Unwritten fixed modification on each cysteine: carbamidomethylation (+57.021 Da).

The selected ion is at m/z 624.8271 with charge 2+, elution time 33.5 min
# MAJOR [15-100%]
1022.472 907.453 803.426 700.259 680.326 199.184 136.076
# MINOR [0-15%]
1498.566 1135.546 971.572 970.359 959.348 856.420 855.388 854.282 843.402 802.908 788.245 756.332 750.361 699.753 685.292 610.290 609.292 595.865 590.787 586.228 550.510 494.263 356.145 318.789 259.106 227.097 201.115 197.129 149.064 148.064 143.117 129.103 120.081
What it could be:
1. LIDNLADEFAK (99%)
Calculated monoisotopic mass: 1247.6398 Da; Intensity explained: 40%; Bonds covered: 6 of 10; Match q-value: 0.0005; Protein match: EH domain-containing protein (CEY00_Acc33290, A0A2R6P4W4); Order taken from the database: N4-L5, E8-K11
Peaks accounted for: 494.263 y4, 609.292 y5, 680.326 y6, 907.453 y8, 1022.472 y9, 1135.546 y10, 129.103 y1-H2O, 199.184 a2, 120.081 imm. F

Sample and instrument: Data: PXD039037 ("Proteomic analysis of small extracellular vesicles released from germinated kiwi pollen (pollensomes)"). This sample is of Actinidia chinensis origin. Sample details: material: extracellular vesicles from pollen; treatment: germinated pollen; medium: germination medium (10% sucrose, boric acid, calcium nitrate). Proteins were digested with trypsin. These spectra were measured on TripleTOF 6600.